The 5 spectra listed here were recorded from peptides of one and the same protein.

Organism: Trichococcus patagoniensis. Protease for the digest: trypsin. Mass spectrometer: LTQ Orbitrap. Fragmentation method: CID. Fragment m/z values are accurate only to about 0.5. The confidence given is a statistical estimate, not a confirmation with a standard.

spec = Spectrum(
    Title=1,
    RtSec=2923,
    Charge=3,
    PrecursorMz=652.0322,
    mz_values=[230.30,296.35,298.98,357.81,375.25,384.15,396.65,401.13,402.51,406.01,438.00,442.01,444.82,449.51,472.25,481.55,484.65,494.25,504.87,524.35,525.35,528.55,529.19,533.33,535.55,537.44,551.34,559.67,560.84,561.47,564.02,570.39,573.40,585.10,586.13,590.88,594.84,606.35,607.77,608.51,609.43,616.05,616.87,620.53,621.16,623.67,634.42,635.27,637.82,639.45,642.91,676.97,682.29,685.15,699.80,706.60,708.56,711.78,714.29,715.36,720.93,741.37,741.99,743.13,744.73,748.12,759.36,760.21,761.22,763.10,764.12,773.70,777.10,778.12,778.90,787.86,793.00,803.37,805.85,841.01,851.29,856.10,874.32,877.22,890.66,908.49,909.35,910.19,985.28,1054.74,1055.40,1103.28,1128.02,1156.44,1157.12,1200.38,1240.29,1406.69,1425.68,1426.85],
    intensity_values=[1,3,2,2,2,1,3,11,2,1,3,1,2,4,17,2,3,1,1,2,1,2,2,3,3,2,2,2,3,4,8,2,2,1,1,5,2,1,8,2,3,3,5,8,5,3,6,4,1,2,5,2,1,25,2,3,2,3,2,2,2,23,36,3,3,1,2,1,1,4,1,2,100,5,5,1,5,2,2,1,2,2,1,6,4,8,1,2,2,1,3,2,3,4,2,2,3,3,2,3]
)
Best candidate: KGLEPAFIEAALEIAPER
Confidence: very strong
Annotated peaks: y(3) = 401.13; y(4) = 472.25; b(12)²⁺ = 620.53; b(13)²⁺ = 685.15; b(14)²⁺ = 741.99; b(15)²⁺ = 777.10; b(17)²⁺ = 890.66

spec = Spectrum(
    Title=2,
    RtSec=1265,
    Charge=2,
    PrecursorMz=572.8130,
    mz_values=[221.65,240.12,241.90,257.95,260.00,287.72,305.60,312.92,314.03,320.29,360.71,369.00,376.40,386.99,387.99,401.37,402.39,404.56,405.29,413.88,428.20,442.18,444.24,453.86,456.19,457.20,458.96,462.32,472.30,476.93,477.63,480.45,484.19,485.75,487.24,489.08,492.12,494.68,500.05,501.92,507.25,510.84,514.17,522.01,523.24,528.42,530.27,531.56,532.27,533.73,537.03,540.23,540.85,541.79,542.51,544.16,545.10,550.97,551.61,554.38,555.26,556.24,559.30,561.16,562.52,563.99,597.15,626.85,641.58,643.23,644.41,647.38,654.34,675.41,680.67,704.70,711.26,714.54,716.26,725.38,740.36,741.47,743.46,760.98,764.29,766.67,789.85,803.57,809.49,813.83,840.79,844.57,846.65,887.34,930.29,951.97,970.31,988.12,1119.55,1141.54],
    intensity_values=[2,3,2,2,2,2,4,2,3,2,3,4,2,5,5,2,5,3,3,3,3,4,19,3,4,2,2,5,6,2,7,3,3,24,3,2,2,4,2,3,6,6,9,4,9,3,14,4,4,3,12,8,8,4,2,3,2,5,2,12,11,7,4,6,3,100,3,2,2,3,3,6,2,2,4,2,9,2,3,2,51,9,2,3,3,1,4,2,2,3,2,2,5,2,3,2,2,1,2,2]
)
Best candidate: VGTM[Oxidation]PLQNLR
Confidence: very strong
Annotated peaks: b(3)-H2O = 240.12; b(4) = 405.29; y(7)²⁺ = 444.24; b(5)-H2O = 484.19; y(8)-H2O²⁺ = 485.75; y(9)-H2O²⁺ = 514.17; y(9)²⁺ = 523.24; y(4) = 530.27; precursor-H2O²⁺ = 563.99; y(6) = 740.36; y(6)+i = 741.47; b(7) = 743.46

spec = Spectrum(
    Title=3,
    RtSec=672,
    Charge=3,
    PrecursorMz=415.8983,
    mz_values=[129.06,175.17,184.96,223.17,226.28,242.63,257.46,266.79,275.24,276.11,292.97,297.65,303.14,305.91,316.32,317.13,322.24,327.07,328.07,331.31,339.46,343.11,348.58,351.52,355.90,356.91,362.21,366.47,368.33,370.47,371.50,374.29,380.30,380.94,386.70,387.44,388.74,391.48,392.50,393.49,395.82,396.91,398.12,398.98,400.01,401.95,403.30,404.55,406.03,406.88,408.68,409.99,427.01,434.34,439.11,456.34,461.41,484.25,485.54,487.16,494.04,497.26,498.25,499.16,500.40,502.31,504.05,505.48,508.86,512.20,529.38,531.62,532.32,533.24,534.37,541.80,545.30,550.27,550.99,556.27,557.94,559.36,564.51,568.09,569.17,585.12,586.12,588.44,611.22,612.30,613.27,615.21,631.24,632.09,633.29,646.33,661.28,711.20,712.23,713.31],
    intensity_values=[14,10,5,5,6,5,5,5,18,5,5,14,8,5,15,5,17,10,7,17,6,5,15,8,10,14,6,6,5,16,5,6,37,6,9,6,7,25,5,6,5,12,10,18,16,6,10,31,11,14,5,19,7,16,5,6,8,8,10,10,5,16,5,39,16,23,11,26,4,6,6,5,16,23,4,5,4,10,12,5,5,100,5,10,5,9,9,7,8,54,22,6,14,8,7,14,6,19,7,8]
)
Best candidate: KNNVEQVMKR
Confidence: very strong
Annotated peaks: y(1) = 175.17; y(2) = 303.14; y(5)²⁺ = 331.31; b(7)²⁺ = 406.88; precursor-H2O³⁺ = 409.99; y(3) = 434.34; b(4) = 456.34; y(8)²⁺ = 502.31; y(4) = 533.24; y(4)+i = 534.37; y(9)²⁺ = 559.36; b(5) = 585.12; y(5) = 661.28; b(6) = 713.31

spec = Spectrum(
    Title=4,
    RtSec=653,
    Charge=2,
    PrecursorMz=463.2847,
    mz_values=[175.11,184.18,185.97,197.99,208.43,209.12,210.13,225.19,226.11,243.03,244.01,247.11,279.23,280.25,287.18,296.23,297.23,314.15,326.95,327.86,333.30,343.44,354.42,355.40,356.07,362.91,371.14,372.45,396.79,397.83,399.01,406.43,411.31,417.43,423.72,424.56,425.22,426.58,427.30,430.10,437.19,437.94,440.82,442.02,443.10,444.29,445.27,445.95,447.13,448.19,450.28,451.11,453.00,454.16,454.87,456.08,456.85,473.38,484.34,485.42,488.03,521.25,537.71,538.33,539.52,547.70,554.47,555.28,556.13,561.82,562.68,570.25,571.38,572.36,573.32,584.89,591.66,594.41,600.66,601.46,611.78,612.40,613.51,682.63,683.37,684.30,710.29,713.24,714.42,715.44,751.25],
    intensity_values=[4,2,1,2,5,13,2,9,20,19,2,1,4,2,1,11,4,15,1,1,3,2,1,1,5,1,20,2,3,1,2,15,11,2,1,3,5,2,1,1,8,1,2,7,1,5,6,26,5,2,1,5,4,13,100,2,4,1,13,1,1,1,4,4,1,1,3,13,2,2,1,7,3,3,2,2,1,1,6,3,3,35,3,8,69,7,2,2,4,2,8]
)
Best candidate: NKAQIPVR
Confidence: very strong
Annotated peaks: y(1) = 175.11; b(2)-H2O = 225.19; b(2)-NH3 = 226.11; b(2) = 243.03; b(3)-H2O = 296.23; b(3) = 314.15; y(3) = 371.14; y(7)²⁺ = 406.43; b(4)-NH3 = 425.22; precursor-H2O²⁺ = 454.16; y(4) = 484.34; y(4)+i = 485.42; b(5)-NH3 = 538.33; b(5)-NH3+i = 539.52; b(5) = 555.28; b(5)+i = 556.13; y(5) = 612.40; y(5)+i = 613.51; y(6) = 683.37; y(6)+i = 684.30; b(7) = 751.25

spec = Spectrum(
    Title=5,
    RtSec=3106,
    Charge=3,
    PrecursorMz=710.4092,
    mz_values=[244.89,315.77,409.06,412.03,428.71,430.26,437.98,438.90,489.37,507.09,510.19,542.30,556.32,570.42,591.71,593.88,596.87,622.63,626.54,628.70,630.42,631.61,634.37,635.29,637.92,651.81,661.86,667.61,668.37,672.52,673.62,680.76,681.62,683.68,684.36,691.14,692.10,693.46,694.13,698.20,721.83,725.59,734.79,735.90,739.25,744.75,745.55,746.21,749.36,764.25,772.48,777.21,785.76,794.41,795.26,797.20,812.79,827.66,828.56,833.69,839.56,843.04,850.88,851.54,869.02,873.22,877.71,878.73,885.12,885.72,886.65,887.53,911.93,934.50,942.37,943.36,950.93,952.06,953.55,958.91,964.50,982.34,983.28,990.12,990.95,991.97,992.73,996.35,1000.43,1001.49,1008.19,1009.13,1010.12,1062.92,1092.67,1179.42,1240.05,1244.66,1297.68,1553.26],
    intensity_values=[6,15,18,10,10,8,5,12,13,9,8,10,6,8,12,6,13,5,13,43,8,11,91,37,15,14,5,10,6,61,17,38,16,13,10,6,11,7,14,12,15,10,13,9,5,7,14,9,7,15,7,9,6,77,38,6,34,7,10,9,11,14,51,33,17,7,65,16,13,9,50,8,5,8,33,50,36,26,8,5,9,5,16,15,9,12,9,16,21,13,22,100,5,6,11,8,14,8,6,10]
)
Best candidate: IDEAIVKVRDILQEFNVK
Confidence: very strong
Annotated peaks: y(4)-H2O = 489.37; y(4) = 507.09; b(5) = 542.30; b(10)²⁺ = 570.42; y(15)³⁺ = 591.71; b(16)³⁺ or y(16)-H2O³⁺ = 628.70; y(10)²⁺ = 631.61; y(16)³⁺ = 634.37; b(17)³⁺ = 661.86; y(11)²⁺ = 680.76; b(12)²⁺ = 683.68; y(6) = 764.25; y(13)²⁺ = 794.41; y(14)²⁺ = 850.88; y(7) or y(15)-H2O²⁺ = 877.71; b(15)²⁺ = 885.72; y(15)²⁺ = 886.65; b(16)²⁺ = 942.37; y(16)²⁺ = 950.93; b(17)-H2O²⁺ = 983.28; b(17)²⁺ = 991.97; y(10)-NH3 = 1244.66

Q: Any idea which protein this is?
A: 23S rRNA m(5)U-1939 methyltransferase (C8U37_10689, A0A2T5IMB5).

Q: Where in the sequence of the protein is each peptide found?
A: VGTMPLQNLR (86-95), KNNVEQVMKR (104-113), NKAQIPVR (136-143), IDEAIVKVRDILQEFNVK (174-191), KGLEPAFIEAALEIAPER (393-410).

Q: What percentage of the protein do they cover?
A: Residues covered: 64; residues in the protein: 460; coverage: 14%.